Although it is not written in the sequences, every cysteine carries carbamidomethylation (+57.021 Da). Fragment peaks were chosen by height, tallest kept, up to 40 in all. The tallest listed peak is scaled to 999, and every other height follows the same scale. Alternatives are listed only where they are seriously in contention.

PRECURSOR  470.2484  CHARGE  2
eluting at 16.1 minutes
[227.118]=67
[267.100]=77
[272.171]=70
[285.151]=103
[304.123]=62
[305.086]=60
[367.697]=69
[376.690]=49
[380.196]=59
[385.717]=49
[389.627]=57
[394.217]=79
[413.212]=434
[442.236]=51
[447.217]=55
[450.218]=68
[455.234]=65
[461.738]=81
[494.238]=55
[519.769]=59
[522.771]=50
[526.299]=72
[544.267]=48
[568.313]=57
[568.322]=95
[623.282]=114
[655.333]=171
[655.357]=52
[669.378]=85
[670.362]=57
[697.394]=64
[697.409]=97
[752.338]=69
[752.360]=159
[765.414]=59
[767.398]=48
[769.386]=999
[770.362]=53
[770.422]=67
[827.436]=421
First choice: GINEIHEK
Certainty: firm, 98%
Modified residues: none; Elemental formula: C40H66N12O14; Calculated mass: 938.4821 Da; Cleavages seen: 4 of 7; Protein match: Ribulose bisphosphate carboxylase large chain (NEF87_003640, A0ABY6HV16); Precursor neutral mass: 938.482 Da; Order not shown by the fragments: G1-I2, H6-K8
Interpreted peaks: 285.151 is b3; 413.212 is y3; 461.738 is parent-NH3(2+); 526.299 is y4; 655.333 is y5; 752.360 is y6-NH3; 769.386 is y6

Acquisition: Derived from Candidatus Lokiarchaeum ossiferum. The sample: material: formaldehyde-crosslinked cell lysate; treatment: IgG beads (control); extract: immunoprecipitation, on-bead digest. Protease: trypsin. Note that the instrument was timsTOF HT.